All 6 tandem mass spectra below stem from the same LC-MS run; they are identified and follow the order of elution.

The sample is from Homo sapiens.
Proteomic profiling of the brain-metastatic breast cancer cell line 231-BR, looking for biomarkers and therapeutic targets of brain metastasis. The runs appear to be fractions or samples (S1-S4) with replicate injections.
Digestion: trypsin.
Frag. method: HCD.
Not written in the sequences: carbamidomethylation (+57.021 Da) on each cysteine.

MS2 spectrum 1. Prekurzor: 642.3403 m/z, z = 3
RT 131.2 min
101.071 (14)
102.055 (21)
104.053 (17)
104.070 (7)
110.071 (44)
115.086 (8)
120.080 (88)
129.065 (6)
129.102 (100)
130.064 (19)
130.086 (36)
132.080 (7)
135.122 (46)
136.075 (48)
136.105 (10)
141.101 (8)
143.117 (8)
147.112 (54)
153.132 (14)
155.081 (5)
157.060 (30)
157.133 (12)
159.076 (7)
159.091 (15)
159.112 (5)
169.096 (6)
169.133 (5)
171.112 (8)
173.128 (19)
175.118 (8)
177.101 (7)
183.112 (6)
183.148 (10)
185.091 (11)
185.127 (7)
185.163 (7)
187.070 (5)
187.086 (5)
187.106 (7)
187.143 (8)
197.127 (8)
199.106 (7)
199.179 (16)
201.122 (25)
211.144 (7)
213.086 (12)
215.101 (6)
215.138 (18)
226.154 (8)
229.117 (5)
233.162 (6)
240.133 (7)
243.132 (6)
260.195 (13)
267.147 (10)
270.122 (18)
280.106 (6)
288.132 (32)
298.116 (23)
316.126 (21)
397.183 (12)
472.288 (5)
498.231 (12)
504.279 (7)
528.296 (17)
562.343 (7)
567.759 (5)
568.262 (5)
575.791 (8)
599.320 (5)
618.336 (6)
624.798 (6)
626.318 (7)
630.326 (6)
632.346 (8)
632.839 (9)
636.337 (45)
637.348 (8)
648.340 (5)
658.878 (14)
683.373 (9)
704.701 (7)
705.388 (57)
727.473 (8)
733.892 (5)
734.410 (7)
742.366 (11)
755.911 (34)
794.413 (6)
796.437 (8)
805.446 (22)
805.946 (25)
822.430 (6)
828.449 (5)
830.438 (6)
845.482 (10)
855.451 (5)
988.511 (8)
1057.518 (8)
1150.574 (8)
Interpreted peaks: 102.055 [a1], 120.080 [immonium F], 129.102 [y1-H2O], 130.086 [y1-NH3], 136.075 [immonium Y], 147.112 [y1], 159.091 [immonium W], 260.195 [y2], 288.132 [a2], 298.116 [b2-H2O], 316.126 [b2], 397.183 [b3-H2O], 498.231 [b4-H2O], 504.279 [y12 3+], 528.296 [y8 2+], 636.337 [prec-H2O 3+], 705.388 [y11 2+], 734.410 [y6-H2O], 755.911 [y12 2+], 796.437 [y13-H2O 2+], 805.446 [y13 2+], 805.946 [y13 2+ isotope]
Rank 1: EWVTPKEFREISYLK
Chance of being right: 90%
Mods: none
Species: Homo sapiens

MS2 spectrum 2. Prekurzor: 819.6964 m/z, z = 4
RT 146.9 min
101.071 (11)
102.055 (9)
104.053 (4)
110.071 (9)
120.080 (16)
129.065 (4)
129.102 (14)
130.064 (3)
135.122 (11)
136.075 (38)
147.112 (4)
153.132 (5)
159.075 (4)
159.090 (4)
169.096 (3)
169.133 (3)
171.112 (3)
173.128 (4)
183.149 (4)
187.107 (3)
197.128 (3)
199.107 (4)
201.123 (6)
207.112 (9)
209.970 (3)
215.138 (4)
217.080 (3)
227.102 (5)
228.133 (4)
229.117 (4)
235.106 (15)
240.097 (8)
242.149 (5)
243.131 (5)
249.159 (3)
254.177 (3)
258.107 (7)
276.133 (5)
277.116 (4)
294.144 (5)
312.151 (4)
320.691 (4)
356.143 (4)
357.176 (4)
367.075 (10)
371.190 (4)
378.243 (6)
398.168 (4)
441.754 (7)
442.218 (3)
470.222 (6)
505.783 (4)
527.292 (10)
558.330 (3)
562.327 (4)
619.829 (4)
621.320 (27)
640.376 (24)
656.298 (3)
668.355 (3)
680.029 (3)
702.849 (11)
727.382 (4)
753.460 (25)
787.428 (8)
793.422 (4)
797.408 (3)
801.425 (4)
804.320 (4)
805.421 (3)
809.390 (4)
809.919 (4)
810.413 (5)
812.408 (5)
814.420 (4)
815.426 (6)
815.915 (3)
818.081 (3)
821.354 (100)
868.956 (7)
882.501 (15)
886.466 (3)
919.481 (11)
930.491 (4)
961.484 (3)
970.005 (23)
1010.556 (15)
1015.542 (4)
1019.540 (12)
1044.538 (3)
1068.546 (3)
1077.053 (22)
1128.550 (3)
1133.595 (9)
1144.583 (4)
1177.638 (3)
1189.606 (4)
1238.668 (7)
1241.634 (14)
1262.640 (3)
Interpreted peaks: 101.071 [immonium Q], 102.055 [immonium E], 129.102 [y1-H2O], 136.075 [immonium Y], 147.112 [y1], 201.123 [y2-NH3], 320.691 [b5 2+], 357.176 [QLD internal], 371.190 [IQE internal], 441.754 [b7 2+], 505.783 [b8 2+], 527.292 [b4], 562.327 [b9 2+], 640.376 [b5], 680.029 [y17 3+], 753.460 [b6], 805.421 [b14-NH3 2+], 815.426 [prec-NH3 4+], 868.956 [y14 2+], 882.501 [b7], 919.481 [y15 2+], 961.484 [y16-NH3 2+], 970.005 [y16 2+], 1010.556 [b8], 1019.540 [y17 2+], 1068.546 [y18-NH3 2+], 1077.053 [y18 2+], 1133.595 [y19 2+], 1238.668 [b10]
Rank 1: RIQEIIEQLDVTTSEYEKEKLNERLAK
Chance of being right: 90%
Mods: none
Species: Homo sapiens

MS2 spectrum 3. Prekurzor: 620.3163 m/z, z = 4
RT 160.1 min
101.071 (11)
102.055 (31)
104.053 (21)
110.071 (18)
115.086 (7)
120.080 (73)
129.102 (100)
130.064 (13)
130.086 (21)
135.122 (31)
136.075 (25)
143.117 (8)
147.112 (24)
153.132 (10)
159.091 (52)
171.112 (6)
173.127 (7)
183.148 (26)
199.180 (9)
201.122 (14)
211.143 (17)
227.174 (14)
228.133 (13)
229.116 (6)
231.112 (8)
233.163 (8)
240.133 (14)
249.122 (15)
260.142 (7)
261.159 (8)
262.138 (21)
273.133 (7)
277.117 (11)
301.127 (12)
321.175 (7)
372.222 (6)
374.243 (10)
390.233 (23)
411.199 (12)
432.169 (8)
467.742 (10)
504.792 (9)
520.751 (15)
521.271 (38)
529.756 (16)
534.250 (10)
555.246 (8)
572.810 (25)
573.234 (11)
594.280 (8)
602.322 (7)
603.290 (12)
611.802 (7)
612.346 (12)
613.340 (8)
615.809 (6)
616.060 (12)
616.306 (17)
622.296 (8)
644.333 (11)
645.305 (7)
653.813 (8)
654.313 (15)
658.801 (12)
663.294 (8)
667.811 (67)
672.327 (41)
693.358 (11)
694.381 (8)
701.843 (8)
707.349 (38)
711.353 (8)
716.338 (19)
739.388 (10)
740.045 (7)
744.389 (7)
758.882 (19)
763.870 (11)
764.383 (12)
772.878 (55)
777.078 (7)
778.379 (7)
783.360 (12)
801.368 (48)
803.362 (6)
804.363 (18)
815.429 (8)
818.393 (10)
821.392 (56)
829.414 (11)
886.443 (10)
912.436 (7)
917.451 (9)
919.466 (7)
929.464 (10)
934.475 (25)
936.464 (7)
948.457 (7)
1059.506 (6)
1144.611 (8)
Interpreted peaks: 102.055 [a1], 104.053 [immonium M], 120.080 [immonium F], 129.102 [y1-H2O], 130.086 [y1-NH3], 143.117 [AV-CO internal], 147.112 [y1], 159.091 [immonium W], 171.112 [AV internal], 183.148 [PL-CO internal], 199.180 [LL-CO internal], 201.122 [VE-CO internal], 211.143 [PL internal], 227.174 [LL internal], 228.133 [LN internal], 229.116 [VE internal], 249.122 [EF-CO internal], 260.142 [MK internal], 262.138 [y2], 273.133 [NW-CO internal], 277.117 [EF internal], 301.127 [NW internal], 372.222 [y3-H2O], 390.233 [y3], 411.199 [y6 2+], 432.169 [NWM internal], 467.742 [y7 2+], 520.751 [b9-H2O 2+], 521.271 [y4], 529.756 [b9 2+], 534.250 [EKEF internal], 555.246 [b5-H2O], 572.810 [y9 2+], 594.280 [b10-H2O 2+], 603.290 [b10 2+], 615.809 [prec-H2O 4+], 616.060 [prec-NH3 4+], 616.306 [prec-NH3 4+ isotope], 644.333 [a6], 654.313 [b6-H2O], 658.801 [b11-H2O 2+], 667.811 [b11 2+], 672.327 [b6], 707.349 [y5], 716.338 [b12 2+], 763.870 [b13-H2O 2+], 772.878 [b13 2+], 783.360 [b7-H2O], 801.368 [b7], 804.363 [y6-NH3], 821.392 [y6], 829.414 [b14 2+], 886.443 [b15 2+], 912.436 [b8-NH3], 917.451 [y7-NH3], 929.464 [b8], 934.475 [y7], 1144.611 [y9]
Rank 1: ESREAVEKEFEPLLNWMKDK
Chance of being right: 99%
Mods: none
Species: Homo sapiens

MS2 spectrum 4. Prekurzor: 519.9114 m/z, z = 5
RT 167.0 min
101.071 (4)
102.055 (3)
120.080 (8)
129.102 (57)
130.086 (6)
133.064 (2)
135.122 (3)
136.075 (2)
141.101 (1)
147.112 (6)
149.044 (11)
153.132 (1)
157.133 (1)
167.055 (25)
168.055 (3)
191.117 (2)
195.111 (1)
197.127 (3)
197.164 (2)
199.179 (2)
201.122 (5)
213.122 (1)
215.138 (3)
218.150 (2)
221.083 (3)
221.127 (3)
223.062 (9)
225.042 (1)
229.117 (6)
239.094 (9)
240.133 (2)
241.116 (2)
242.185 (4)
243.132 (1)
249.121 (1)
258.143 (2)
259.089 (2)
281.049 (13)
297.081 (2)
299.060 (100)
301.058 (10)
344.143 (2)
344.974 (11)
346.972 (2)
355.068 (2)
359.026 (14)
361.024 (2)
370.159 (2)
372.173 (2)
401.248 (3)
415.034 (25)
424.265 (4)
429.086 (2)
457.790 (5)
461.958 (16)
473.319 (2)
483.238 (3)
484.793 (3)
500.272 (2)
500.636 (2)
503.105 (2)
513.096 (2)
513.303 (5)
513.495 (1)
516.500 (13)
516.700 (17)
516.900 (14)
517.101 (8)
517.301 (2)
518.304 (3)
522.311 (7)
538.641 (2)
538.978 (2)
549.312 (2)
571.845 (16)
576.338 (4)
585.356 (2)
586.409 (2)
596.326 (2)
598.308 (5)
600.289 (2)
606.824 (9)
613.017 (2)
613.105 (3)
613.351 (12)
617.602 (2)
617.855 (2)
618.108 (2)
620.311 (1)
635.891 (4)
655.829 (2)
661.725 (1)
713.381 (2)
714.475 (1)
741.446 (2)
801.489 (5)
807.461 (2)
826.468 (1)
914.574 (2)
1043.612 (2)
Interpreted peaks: 101.071 [immonium Q], 102.055 [immonium E], 129.102 [y1-H2O], 130.086 [y1-NH3], 147.112 [y1], 201.122 [y2-NH3], 218.150 [y2], 240.133 [b2-H2O], 241.116 [b2-NH3], 258.143 [b2], 344.143 [LDD internal], 370.159 [b3-NH3], 372.173 [EEL internal], 401.248 [y7 2+], 424.265 [y11 3+], 457.790 [y8 2+], 461.958 [y12 3+], 473.319 [y4], 483.238 [b4-NH3], 500.272 [b4], 513.303 [y9-H2O 2+], 516.500 [prec-NH3 5+], 516.700 [prec-NH3 5+ isotope], 516.900 [prec-NH3 5+ 2nd isotope], 517.101 [prec-NH3 5+ 3rd isotope], 518.304 [b13 3+], 522.311 [y9 2+], 538.641 [y14 3+], 538.978 [y14 3+ isotope], 549.312 [b9 2+], 571.845 [y10 2+], 576.338 [y15 3+], 585.356 [a5], 596.326 [b5-NH3], 598.308 [b10-NH3 2+], 606.824 [b10 2+], 613.351 [b5], 635.891 [y11 2+], 661.725 [y17 3+], 741.446 [b6], 801.489 [y7], 807.461 [y14 2+], 914.574 [y8], 1043.612 [y9]
Rank 1: KEELLKQLDDLKVELSQLRVAK
Chance of being right: 90%
Mods: none
Species: Homo sapiens

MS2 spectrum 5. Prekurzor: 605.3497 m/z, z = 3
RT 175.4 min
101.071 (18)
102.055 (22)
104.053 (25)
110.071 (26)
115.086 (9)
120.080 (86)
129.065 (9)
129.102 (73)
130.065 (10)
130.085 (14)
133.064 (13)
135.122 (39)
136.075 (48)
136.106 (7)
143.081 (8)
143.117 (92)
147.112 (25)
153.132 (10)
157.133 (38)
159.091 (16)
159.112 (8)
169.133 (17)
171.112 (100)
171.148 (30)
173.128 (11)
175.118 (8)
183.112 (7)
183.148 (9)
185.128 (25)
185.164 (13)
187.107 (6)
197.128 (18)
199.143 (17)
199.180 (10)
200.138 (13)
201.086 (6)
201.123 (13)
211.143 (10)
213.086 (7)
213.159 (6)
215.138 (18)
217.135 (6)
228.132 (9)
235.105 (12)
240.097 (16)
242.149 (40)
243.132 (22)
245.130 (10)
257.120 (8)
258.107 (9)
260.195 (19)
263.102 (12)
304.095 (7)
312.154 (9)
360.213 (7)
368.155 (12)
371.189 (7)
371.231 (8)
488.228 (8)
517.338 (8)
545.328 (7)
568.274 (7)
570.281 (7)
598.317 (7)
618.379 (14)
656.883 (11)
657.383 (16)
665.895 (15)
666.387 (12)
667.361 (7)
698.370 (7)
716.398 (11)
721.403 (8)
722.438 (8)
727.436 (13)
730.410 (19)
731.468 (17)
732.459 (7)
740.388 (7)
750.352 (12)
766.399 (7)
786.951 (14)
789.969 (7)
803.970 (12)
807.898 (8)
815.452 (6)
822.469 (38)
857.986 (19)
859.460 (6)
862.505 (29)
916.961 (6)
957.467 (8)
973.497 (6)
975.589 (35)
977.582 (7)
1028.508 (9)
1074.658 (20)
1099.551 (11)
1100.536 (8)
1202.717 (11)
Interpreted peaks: 101.071 [immonium Q], 102.055 [immonium E], 104.053 [immonium M], 129.102 [y1-H2O], 130.085 [y1-NH3], 143.117 [a2], 147.112 [y1], 171.112 [b2], 242.149 [b3], 260.195 [y2], 371.189 [LEQ internal], 371.231 [y3-H2O], 517.338 [y4], 618.379 [y5], 656.883 [y11-H2O 2+], 657.383 [y11-NH3 2+], 665.895 [y11 2+], 721.403 [y12-H2O 2+], 730.410 [y12 2+], 731.468 [y6], 740.388 [b7], 786.951 [y13 2+], 822.469 [y14 2+], 857.986 [y15 2+], 862.505 [y7], 975.589 [y8], 1074.658 [y9], 1202.717 [y10]
Rank 1: VAALEQQVLMLTKELK
Chance of being right: 99%
Mods: none
Species: Homo sapiens

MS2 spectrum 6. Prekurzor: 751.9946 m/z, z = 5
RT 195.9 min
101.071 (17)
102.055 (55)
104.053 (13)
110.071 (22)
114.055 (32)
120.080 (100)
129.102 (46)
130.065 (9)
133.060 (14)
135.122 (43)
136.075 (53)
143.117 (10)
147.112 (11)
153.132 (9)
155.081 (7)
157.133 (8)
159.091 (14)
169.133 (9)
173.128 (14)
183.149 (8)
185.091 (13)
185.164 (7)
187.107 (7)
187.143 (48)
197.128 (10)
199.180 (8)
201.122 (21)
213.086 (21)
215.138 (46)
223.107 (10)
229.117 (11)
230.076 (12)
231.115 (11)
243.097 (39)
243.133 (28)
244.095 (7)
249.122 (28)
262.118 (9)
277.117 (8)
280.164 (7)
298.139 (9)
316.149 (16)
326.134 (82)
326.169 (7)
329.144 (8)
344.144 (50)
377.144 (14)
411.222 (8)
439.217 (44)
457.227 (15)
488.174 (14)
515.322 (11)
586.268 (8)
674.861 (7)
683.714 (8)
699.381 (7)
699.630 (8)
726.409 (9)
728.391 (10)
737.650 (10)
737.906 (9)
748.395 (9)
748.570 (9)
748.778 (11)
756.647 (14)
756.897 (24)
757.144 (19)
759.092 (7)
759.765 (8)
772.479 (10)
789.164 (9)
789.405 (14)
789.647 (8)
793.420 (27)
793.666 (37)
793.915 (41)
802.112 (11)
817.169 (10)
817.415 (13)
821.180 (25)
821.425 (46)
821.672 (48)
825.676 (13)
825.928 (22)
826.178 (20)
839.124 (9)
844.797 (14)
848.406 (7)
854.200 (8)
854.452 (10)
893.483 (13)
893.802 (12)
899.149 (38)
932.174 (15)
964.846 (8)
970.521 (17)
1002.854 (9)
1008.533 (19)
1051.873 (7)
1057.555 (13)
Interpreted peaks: 101.071 [immonium Q], 102.055 [immonium E], 104.053 [immonium M], 114.055 [b1], 120.080 [immonium F], 129.102 [y1-H2O], 136.075 [immonium Y], 147.112 [y1], 243.097 [b2], 316.149 [a3], 326.134 [b3-H2O], 329.144 [NDV internal], 344.144 [b3], 377.144 [FND internal], 439.217 [b4-H2O], 457.227 [b4], 515.322 [y13 3+], 586.268 [b5], 748.395 [prec-H2O 5+], 759.092 [y20 3+], 772.479 [y13 2+], 802.112 [y21 3+], 844.797 [y22 3+], 899.149 [y23 3+], 932.174 [y24 3+], 970.521 [y25 3+], 1008.533 [y26 3+], 1057.555 [y27 3+]
Rank 1: (+42.01)-AETLEFNDVYQEVKGSMNDGRLRLSRQGIIFK
Chance of being right: 90%
Mods: acetylation on the N-terminus
Species: Homo sapiens